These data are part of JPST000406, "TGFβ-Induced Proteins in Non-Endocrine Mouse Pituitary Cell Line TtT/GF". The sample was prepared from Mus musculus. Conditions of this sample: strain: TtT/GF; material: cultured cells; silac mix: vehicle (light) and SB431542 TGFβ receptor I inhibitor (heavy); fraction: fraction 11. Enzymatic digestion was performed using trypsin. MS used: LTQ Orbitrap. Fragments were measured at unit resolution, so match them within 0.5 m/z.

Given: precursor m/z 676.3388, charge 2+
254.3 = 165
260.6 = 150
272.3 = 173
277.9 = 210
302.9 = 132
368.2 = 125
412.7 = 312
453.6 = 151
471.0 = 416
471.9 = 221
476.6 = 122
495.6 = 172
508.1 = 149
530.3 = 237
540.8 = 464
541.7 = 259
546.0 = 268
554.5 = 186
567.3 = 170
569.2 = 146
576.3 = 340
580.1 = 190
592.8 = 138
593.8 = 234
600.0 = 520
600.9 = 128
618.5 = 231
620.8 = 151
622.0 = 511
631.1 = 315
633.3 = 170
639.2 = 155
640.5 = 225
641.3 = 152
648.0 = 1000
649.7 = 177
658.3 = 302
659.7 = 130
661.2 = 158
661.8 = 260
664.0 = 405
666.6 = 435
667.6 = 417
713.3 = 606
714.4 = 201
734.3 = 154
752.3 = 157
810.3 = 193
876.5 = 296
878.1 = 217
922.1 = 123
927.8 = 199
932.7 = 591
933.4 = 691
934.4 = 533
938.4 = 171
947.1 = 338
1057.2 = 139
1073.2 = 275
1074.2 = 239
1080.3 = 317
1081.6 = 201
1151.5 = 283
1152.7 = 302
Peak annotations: y4 = 471.0, y5 = 600.0, y6 = 713.3, y7 = 876.5, y8 = 933.4, y9 = 1080.3, y9++ = 540.8, y10 = 1151.5, y10++ = 576.3, b3 = 272.3, b6 = 639.2, b7 = 752.3, b7-H2O = 734.3, y5 13C = 600.9, y6 13C = 714.4
Leading candidate: ISAFGYLEC[Carbamidomethyl]SAK[Label:13C(6)]
Match confidence: high
Modifications: carbamidomethylation on C9 and a heavy SILAC label on K12; Elemental formula: C54[13C]6H92N14O19S; Monoisotopic mass: 1350.6585 Da; Error: +3.3 ppm; Intensity explained: 28%; Protein: Rho-related GTP-binding protein RhoC (Rhoc, Q62159); Residues: 151-162; Neutral mass: 1350.663 Da; Stretches of unproven order: I1-S2, C9-K12